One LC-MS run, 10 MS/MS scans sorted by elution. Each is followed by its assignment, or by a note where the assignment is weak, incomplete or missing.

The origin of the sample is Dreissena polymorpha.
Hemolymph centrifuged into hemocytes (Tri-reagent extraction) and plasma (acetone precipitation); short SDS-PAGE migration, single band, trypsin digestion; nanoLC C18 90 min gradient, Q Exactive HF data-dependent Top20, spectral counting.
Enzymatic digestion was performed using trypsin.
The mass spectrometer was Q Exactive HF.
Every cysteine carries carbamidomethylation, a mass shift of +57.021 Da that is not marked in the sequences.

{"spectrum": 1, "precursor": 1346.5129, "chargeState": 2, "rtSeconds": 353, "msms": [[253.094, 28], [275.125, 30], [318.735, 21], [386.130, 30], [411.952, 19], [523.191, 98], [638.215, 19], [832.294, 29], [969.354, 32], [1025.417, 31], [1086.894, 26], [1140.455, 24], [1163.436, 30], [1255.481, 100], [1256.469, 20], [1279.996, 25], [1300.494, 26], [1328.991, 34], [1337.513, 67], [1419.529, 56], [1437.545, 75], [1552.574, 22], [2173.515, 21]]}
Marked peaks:
- 253.094: internal HD
- 275.125: internal HH
- 386.130: y3
- 523.191: y4
- 638.215: y5
- 832.294: y7
- 969.354: y8
- 1025.417: b10
- 1086.894: y19-H2O++
- 1140.455: b11
- 1163.436: y10
- 1255.481: b12
- 1279.996: b23++
- 1300.494: y11
- 1337.513: precursor-H2O++
- 1419.529: y12-H2O
- 1437.545: y12
- 1552.574: y13
Ranked matches:
- IADSDSSPHDDDHHGHHGHDHHDD, 90%
Precursor error: +0.3 ppm | Backbone bonds with an ion: 11 of 23 | Order not fixed by the main ion series: I1-D10, G15-H16, G18-H19, H22-D23

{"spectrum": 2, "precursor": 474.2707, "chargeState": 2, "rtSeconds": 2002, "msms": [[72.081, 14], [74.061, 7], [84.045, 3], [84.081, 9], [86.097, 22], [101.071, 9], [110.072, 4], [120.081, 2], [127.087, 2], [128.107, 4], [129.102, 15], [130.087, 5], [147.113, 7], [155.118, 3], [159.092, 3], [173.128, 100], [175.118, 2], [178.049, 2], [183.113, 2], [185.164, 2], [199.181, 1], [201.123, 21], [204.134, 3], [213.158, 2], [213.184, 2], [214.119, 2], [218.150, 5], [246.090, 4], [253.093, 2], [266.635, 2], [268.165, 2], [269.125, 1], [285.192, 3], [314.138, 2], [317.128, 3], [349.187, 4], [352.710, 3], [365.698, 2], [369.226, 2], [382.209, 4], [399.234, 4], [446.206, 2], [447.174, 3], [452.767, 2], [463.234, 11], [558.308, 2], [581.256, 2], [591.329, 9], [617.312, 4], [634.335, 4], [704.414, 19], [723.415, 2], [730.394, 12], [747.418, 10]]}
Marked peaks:
- 72.081: imm. V
- 74.061: a1
- 84.081: imm. K-NH3
- 86.097: imm. L/I
- 129.102: y1-H2O
- 130.087: y1-NH3
- 147.113: y1
- 173.128: a2
- 183.113: b2-H2O
- 185.164: internal VL-CO
- 201.123: b2
- 213.158: internal VL
- 218.150: y2
- 246.090: internal NM
- 285.192: internal LK[Carbamyl]
- 317.128: internal NMA
- 349.187: y3
- 365.698: b6++
- 399.234: internal LK[Carbamyl]N
- 446.206: y4-NH3
- 463.234: y4
- 617.312: y5-NH3
- 634.335: y5
- 730.394: b6
- 747.418: y6
Ranked matches:
- TVLK[Carbamyl]NMAK, 70%
- [Carbamyl]-TVLKNMAK, 10%

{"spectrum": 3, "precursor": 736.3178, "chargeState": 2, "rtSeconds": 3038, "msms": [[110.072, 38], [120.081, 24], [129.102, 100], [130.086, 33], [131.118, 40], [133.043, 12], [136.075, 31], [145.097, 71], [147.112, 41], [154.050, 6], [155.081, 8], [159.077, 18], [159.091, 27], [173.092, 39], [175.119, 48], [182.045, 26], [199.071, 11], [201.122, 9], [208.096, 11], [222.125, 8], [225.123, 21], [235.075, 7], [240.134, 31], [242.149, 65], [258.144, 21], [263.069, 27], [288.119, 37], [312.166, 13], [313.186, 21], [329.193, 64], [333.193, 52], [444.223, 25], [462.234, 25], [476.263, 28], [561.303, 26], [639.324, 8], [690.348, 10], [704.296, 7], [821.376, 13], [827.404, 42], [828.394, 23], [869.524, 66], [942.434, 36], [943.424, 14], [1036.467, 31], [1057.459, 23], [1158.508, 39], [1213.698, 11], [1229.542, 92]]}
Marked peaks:
- 129.102: y1-H2O
- 130.086: y1-NH3
- 145.097: a2
- 147.112: y1
- 155.081: b2-H2O
- 159.091: imm. W
- 173.092: b2
- 288.119: b3
- 333.193: y2
- 444.223: y3-H2O
- 462.234: y3
- 561.303: y4
- 690.348: y5
- 821.376: y6
- 1036.467: y8
Ranked matches:
- TADM[Oxidation]SQMEVEWK with an M+1 precursor, 98%
Backbone bonds with an ion: 9 of 11 | Order not fixed by the main ion series: T1-A2, S5-Q6

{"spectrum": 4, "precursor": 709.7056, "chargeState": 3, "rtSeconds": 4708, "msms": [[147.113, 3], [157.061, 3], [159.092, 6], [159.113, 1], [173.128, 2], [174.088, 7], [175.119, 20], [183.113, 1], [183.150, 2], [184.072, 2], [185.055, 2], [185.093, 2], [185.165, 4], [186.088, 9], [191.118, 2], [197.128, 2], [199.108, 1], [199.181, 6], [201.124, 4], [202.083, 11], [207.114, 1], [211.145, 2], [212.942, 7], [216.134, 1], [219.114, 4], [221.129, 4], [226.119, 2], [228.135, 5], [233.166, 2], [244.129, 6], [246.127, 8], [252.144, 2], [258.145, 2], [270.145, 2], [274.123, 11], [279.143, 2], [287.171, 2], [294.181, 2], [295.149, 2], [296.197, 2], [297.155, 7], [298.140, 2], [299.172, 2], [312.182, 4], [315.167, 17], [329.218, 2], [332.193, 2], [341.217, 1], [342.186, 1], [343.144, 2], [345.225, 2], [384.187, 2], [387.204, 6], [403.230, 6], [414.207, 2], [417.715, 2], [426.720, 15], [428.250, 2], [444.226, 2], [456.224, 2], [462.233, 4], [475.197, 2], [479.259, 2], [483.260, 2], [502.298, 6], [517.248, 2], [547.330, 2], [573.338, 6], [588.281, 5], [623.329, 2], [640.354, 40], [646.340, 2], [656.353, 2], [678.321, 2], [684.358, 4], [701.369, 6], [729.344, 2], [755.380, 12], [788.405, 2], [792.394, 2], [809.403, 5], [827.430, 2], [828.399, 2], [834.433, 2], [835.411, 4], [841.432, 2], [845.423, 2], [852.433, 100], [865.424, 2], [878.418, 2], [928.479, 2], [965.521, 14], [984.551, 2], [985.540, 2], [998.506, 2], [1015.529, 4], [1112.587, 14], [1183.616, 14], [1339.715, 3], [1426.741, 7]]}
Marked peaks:
- 173.128: internal SL-CO
- 174.088: a2
- 175.119: y1
- 183.113: internal SL-H2O
- 183.150: internal LP-CO
- 184.072: b2-H2O
- 185.055: b2-NH3
- 191.118: internal AF-CO
- 201.124: internal SL
- 202.083: b2
- 211.145: internal LP
- 219.114: internal AF
- 226.119: internal SGV-H2O
- 228.135: internal GVA
- 244.129: internal SGV
- 246.127: internal LC-CO
- 258.145: internal ISG
- 274.123: internal LC
- 287.171: a3
- 295.149: y2-NH3
- 297.155: b3-H2O
- 298.140: b3-NH3
- 312.182: y2
- 315.167: b3
- 387.204: internal LCL
- 417.715: y8-H2O++
- 426.720: y8++
- 475.197: b4
- 483.260: y9++
- 588.281: b5
- 623.329: y6-NH3
- 640.354: y6
- 701.369: b6
- 755.380: y7
- 788.405: b7
- 828.399: b8-NH3
- 834.433: y8-H2O
- 835.411: y8-NH3
- 845.423: b8
- 852.433: y8
- 965.521: y9
- 998.506: b10-NH3
- 1015.529: b10
- 1112.587: y10
- 1183.616: y11
- 1339.715: y13
- 1426.741: y14
Ranked matches:
- NSLCLISGVAFLPDGGTIHR, 75%

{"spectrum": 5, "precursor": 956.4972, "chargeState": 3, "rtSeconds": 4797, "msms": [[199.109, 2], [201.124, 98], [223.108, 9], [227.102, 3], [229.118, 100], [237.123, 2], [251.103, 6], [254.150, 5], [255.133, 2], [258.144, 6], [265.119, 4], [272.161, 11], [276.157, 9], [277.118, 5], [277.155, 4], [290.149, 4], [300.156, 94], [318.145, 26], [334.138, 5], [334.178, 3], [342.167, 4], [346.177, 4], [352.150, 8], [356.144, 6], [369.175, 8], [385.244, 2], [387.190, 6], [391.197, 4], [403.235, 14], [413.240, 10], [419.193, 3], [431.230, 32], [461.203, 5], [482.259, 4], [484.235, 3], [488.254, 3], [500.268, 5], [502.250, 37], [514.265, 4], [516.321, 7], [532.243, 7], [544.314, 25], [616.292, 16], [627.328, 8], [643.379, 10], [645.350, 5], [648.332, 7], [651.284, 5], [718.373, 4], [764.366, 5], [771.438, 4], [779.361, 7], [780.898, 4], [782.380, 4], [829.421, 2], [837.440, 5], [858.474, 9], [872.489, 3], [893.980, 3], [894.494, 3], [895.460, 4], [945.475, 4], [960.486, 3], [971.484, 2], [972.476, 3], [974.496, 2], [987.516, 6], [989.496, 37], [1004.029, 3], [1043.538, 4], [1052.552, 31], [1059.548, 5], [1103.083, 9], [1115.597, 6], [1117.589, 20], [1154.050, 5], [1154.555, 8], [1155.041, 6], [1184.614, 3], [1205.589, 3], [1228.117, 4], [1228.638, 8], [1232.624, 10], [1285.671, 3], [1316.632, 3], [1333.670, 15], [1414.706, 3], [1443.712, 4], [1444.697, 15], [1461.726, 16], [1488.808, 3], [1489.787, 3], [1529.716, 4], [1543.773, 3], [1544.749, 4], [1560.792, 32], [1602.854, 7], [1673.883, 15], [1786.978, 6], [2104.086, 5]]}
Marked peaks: no assignments
Ranked matches: unknown

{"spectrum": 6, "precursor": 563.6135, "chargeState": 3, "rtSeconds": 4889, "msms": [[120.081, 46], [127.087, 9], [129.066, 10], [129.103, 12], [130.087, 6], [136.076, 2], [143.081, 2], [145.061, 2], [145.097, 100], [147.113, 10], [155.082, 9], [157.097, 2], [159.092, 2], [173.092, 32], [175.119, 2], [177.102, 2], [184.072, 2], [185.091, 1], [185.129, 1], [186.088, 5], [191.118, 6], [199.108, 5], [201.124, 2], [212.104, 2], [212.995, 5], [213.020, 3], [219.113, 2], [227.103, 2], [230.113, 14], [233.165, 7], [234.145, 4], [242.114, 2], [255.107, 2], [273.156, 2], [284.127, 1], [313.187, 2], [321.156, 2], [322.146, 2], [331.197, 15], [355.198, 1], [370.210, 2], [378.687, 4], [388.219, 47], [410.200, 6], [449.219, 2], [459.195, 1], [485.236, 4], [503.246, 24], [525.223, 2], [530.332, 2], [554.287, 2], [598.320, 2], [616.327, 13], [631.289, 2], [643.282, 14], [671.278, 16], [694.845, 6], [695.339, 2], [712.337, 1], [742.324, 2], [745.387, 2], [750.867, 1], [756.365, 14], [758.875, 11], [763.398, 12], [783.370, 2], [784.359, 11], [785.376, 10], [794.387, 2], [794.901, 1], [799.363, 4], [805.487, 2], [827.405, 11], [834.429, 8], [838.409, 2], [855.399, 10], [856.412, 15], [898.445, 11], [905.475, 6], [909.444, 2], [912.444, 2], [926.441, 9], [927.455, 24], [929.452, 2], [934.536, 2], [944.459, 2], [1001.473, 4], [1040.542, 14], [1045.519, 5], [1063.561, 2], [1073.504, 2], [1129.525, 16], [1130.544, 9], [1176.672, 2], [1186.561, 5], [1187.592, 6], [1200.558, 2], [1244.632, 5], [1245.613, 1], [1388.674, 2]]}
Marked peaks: no assignments
Ranked matches: no confident match

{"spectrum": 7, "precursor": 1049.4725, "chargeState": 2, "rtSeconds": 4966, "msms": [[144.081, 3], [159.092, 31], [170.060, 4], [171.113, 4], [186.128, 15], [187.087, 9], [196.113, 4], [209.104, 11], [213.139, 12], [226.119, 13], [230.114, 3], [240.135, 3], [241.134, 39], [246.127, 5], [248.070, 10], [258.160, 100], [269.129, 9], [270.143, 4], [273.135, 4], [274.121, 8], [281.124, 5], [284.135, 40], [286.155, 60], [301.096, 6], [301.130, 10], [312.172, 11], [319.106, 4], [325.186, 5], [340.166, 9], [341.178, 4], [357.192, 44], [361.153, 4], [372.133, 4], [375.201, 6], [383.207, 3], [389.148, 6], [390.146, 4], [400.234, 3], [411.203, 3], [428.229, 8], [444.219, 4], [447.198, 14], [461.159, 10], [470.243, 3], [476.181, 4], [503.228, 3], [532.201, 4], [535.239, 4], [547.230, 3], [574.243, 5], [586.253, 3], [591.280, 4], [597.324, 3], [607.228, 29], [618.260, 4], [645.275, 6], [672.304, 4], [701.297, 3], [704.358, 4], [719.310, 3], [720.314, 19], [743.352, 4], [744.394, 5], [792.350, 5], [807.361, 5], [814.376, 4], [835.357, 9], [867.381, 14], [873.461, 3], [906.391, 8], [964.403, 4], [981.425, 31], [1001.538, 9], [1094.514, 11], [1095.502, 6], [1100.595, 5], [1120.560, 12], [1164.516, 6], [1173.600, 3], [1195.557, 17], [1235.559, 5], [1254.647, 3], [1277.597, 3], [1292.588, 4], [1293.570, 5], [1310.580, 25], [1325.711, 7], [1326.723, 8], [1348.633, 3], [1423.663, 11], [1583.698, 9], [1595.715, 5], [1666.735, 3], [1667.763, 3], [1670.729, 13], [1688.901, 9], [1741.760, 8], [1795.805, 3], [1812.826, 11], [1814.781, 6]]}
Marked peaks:
- 159.092: imm. W
- 171.113: internal VA
- 209.104: internal HA
- 230.114: internal AAS
- 246.127: internal CI-CO
- 248.070: internal SC
- 258.160: a2
- 273.135: internal YH-CO
- 274.121: internal CI
- 284.135: y3
- 286.155: b2
- 301.096: internal ASC-H2O
- 301.130: internal YH
- 319.106: internal ASC
- 357.192: b3
- 361.153: internal SCI
- 375.201: internal INF
- 389.148: internal CID
- 390.146: internal AASC
- 400.234: a4
- 428.229: b4
- 447.198: y4
- 461.159: internal CYH
- 476.181: internal SCID
- 532.201: internal CYHA
- 574.243: internal LCYH
- 607.228: y5
- 720.314: y6
- 792.350: y13++
- 867.381: y7
- 964.403: y8-NH3
- 981.425: y8
- 1094.514: y9
- 1195.557: y10
- 1310.580: y11
- 1423.663: y12
- 1583.698: y13
- 1670.729: y14
- 1741.760: y15
Ranked matches:
- WVAASCIDTINFLCYHAG, 80%
- WVAASCVETINFLCYHAG, 10%

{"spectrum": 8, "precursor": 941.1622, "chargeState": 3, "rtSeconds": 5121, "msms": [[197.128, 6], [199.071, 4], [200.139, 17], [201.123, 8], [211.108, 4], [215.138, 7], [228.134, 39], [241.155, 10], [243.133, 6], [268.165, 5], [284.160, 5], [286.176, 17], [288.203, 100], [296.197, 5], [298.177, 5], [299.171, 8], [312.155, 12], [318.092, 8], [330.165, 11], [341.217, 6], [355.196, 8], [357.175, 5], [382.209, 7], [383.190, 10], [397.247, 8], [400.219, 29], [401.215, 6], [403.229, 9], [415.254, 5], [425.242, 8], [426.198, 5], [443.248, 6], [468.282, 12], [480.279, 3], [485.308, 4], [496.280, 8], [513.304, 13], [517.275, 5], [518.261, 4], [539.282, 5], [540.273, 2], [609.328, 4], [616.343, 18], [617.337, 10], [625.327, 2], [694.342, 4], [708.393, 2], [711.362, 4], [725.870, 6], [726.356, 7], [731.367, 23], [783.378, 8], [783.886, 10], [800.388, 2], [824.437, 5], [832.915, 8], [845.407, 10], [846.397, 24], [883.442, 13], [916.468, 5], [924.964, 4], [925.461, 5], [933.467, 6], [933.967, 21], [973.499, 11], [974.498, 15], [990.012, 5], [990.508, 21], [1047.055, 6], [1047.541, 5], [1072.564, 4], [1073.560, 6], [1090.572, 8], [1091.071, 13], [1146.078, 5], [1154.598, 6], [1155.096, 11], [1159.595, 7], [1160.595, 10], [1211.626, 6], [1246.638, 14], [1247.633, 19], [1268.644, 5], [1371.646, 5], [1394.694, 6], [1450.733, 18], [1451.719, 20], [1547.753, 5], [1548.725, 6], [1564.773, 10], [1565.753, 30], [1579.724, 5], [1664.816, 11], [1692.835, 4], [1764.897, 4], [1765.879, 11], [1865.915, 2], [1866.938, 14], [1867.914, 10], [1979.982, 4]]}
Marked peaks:
- 197.128: internal IT-H2O
- 200.139: internal LN-CO
- 201.123: internal SL
- 215.138: internal IT
- 228.134: internal LN
- 243.133: internal IE
- 268.165: b3-H2O
- 286.176: b3
- 288.203: y2
- 299.171: internal ALN
- 312.155: internal IES-H2O
- 330.165: internal IES
- 341.217: internal LNI
- 357.175: internal NIE
- 382.209: b4-H2O
- 383.190: b4-NH3
- 400.219: b4
- 403.229: y3
- 415.254: internal SLIT
- 443.248: internal IESL
- 485.308: a5
- 496.280: b5-NH3
- 513.304: b5
- 517.275: y4
- 616.343: y5
- 625.327: b6-NH3
- 711.362: b7-H2O
- 726.356: y13++
- 731.367: y6
- 783.378: y14++
- 783.886: y14++ iso1
- 832.915: y15++
- 846.397: y7
- 883.442: y16++
- 924.964: y17-H2O++
- 925.461: y17-NH3++
- 933.967: y17++
- 974.498: y8
- 990.508: y18++
- 1047.055: y19++
- 1073.560: y9
- 1090.572: y20++
- 1091.071: y20++ iso1
- 1146.078: y21-H2O++
- 1155.096: y21++
- 1160.595: y10
- 1211.626: y22++
- 1247.633: y11
- 1268.644: y23++
- 1394.694: y12
- 1451.719: y13
- 1547.753: y14-H2O
- 1548.725: y14-NH3
- 1565.753: y14
- 1664.816: y15
- 1765.879: y16
- 1866.938: y17
- 1979.982: y18
Ranked matches:
- TALNIESLITTVNGFSSVKN[Deamidated]DVNDIR, 95%
Precursor error: +5.0 ppm | Backbone bonds with an ion: 22 of 25 | Order not fixed by the main ion series: T1-L3, I25-R26

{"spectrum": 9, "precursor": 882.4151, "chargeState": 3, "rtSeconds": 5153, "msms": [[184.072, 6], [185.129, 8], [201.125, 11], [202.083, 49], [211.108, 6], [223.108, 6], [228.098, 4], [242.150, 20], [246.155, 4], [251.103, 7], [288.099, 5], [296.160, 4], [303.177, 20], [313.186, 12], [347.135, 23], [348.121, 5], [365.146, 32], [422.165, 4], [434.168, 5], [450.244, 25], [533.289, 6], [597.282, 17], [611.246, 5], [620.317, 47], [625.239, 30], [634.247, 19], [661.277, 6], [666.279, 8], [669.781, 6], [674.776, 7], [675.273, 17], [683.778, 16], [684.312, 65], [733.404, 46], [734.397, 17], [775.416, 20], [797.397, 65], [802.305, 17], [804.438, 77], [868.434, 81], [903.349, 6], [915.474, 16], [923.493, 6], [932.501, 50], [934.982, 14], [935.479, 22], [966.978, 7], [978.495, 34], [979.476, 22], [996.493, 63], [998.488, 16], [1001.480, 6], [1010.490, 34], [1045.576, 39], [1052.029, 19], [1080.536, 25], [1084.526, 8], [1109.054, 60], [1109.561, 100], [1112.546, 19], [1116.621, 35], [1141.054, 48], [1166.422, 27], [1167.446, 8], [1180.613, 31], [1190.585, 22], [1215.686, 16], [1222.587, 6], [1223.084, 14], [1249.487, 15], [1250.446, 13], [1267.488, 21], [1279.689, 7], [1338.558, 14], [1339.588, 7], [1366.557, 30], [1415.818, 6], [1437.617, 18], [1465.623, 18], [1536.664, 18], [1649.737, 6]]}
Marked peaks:
- 184.072: b2-H2O
- 185.129: internal AL
- 201.125: internal TV
- 202.083: b2
- 223.108: internal SY-CO
- 242.150: internal LQ
- 246.155: y2
- 251.103: internal SY
- 303.177: y3
- 313.186: internal ALQ
- 347.135: b3-H2O
- 348.121: b3-NH3
- 365.146: b3
- 422.165: b4
- 450.244: y4
- 597.282: y5
- 620.317: y6-CH4SO
- 684.312: y6
- 797.397: y7
- 804.438: y8-CH4SO
- 868.434: y8
- 934.982: y18-CH4SO++
- 935.479: y18-CH4SO++ iso1
- 966.978: y18++
- 978.495: y9-H2O
- 979.476: y9-NH3
- 996.493: y9
- 1001.480: y19-H2O++
- 1010.490: y19++
- 1045.576: y10-CH4SO
- 1080.536: y21-CH4SO++
- 1109.054: y22-CH4SO++
- 1109.561: y10
- 1112.546: y21++
- 1116.621: y11-CH4SO
- 1141.054: y22++
- 1166.422: b11
- 1180.613: y11
- 1190.585: y23-CH4SO++
- 1215.686: y12-CH4SO
- 1222.587: y23++
- 1223.084: y23++ iso1
- 1249.487: b12-H2O
- 1250.446: b12-NH3
- 1267.488: b12
- 1279.689: y12
- 1338.558: a13
- 1366.557: b13
- 1437.617: a14
- 1465.623: b14
- 1536.664: b15
- 1649.737: b16
Ranked matches:
- NSYGGFSSTQDTVVALQALSM[Oxidation]FGAR plus a sodium ion in place of a proton (+21.982 Da), site not determined, 90%

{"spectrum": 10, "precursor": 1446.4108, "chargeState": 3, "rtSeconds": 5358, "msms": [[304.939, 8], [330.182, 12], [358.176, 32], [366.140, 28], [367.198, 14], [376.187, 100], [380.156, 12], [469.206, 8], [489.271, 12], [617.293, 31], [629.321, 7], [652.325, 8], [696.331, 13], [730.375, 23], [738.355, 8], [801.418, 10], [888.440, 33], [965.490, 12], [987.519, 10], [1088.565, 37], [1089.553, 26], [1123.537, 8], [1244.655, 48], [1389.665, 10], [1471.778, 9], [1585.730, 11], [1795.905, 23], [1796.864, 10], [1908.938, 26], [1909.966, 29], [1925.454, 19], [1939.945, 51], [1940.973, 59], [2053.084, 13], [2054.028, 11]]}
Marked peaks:
- 358.176: b3-H2O
- 367.198: y3
- 376.187: b3
- 489.271: b4
- 617.293: internal PTFGVD
- 629.321: y5
- 730.375: y6
- 801.418: y7
- 888.440: y8
- 987.519: y9
- 1088.565: y10
- 1244.655: y12
- 1471.778: y14
- 1795.905: b33-NH3++
- 1940.973: y18
- 2054.028: y19
Ranked matches:
- EFVLPTFGVDITTDTENKYILPN[Deamidated]QENIGVTVSATYVYGK, 50%
- EFVLPTFGVDITTDTENKYILPNQENIGVTVSATYVYGK with an M+1 precursor, 20%
- EFVLPTFGVDITTDTENKYILPNQ[Deamidated]ENIGVTVSATYVYGK, 10%